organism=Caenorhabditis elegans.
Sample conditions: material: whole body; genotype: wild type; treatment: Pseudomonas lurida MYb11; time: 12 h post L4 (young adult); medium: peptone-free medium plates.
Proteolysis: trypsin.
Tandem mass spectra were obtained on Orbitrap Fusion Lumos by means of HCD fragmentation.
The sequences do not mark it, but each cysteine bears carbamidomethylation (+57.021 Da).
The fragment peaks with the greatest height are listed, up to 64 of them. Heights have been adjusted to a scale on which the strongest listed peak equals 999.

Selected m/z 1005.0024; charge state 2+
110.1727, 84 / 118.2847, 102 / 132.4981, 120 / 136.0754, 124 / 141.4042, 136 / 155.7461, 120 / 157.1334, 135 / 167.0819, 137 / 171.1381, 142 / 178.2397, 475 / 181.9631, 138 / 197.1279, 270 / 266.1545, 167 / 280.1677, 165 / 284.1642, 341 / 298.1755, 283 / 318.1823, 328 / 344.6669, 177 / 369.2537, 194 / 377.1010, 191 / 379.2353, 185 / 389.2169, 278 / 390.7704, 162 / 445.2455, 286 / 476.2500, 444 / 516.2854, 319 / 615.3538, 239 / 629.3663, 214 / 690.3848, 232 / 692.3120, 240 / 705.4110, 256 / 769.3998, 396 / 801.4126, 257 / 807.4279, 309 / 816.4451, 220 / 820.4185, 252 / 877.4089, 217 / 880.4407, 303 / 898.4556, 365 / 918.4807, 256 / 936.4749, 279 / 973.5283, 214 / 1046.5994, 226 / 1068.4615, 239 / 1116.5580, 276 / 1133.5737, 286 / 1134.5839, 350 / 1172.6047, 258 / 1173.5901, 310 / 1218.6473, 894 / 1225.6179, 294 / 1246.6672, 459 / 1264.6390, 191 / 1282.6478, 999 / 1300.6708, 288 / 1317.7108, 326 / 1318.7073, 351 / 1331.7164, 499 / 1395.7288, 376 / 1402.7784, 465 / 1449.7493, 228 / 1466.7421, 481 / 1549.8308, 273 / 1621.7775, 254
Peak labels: b_3 = 318.18; b_4 = 389.22; y_5 = 476.25; y_7 = 690.38; b_7 = 692.31; y_8-H2O = 801.41; y_9 = 918.48; y_11-NH3 = 1116.56; y_11 = 1133.57; y_11 13C = 1134.58; y_12 = 1246.67; y_13-NH3 = 1300.67; y_13 = 1317.71; y_13 13C = 1318.71
Likeliest peptide: FGLAGDMALQSVETLSGGQK
Confidence: 90%
PTMs: none; Molecular formula: C86H141N23O30S; From protein: ABC transporter domain-containing protein (abcf-3, Q20306); Species: Caenorhabditis elegans; Precursor neutral mass: 2007.990 Da; Stretches of unproven order: F1-L3, G5-M7, Q10-S11, V12-E13, T14-L15, S16-K20